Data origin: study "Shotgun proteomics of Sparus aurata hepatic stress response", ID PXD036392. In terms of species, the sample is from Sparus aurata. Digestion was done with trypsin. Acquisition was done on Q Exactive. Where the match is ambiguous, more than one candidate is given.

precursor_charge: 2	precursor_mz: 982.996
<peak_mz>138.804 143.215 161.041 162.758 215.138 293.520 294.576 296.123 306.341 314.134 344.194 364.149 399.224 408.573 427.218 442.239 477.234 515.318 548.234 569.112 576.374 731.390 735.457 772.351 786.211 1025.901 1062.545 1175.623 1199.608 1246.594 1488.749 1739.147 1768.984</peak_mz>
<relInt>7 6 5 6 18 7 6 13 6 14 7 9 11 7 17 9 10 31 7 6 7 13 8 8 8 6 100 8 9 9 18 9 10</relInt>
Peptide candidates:
- LTFDPSEIPSFSEPTAVK (0.90)
Calculated mass: 1963.9779 Da; Matched intensity: 65%; Cleavages seen: 6 of 17; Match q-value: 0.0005; Protein's organism: Sparus aurata; Observed mass: 1963.977 Da
Ions assigned: 515.318 = y5+ | 731.390 = y7+ | 1062.545 = y10+ | 1175.623 = y11+ | 1488.749 = y14+ | 215.138 = b2+ | 477.234 = b4+ | 344.194 = b3-H2O+ | 772.351 = b7-H2O+ | 296.123 = internal-PSE-H2O | 314.134 = internal-PSE | 364.149 = internal-TFD | 427.218 = internal-PSEI | 548.234 = internal-PSFSE